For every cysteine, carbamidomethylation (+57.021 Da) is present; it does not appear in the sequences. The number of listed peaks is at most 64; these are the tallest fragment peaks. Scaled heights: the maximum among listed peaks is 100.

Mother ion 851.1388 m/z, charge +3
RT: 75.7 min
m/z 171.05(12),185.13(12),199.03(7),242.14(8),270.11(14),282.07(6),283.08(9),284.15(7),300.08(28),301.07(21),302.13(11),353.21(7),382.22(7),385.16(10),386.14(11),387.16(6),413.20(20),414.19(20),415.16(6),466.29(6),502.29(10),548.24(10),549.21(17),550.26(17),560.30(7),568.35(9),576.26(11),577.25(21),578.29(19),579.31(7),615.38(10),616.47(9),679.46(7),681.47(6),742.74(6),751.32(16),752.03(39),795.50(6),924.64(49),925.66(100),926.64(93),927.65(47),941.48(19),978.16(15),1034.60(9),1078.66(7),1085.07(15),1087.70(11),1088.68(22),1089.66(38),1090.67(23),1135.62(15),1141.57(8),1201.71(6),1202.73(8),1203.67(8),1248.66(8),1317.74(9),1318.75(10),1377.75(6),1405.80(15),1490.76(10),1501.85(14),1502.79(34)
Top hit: VGILTLSDYVLELGHPYLWVQK(+8), 99%
PTMs: a heavy SILAC label on K22 | Molecular formula: C116[13C]6H187N25[15N]2O32 | Precursor mass error: -1.2 ppm | Share of listed intensity explained: 28% | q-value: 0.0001 | Neutral mass: 2550.395 Da | Order taken from the database: V1-I3, S7-Y9, P16-Y17, Q21-K22
Assignments: 283.08 is y2+ +QK(+8) | 382.22 is y3+ +V | 568.35 is y4+ +W | 681.47 is y5+ +L | 941.48 is y7+ +PY | 1078.66 is y8+ +H | 1135.62 is y9+ +G | 1248.66 is y10+ +L | 1377.75 is y11+ +E | 1490.76 is y12+ +L | 795.50 is y13++ +V | 978.16 is y16++ +SDY | 1034.60 is y17++ +L | 1085.07 is y18++ +T | 1141.57 is y19++ +L | 270.11 is b3+ +VGI | 550.26 is y4-H2O+ | 925.66 is y15-H2O++ | 466.29 is b5-H2O+ | 242.14 is a3+

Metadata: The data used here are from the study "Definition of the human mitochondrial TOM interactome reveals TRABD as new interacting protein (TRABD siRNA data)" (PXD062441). The biological material was derived from Homo sapiens. Conditions of this sample: strain: HEK293 Flp-In T-REx; material: whole cell lysate; medium: SILAC DMEM high glucose with 10% dialyzed FBS; time: 72 h after siRNA transfection; silac mix: TRABD siRNA versus non-targeting siRNA. Digestion protease: trypsin. Instrument: Orbitrap Ascend, HCD. Fragments were measured at unit resolution, so match them within 0.5 m/z.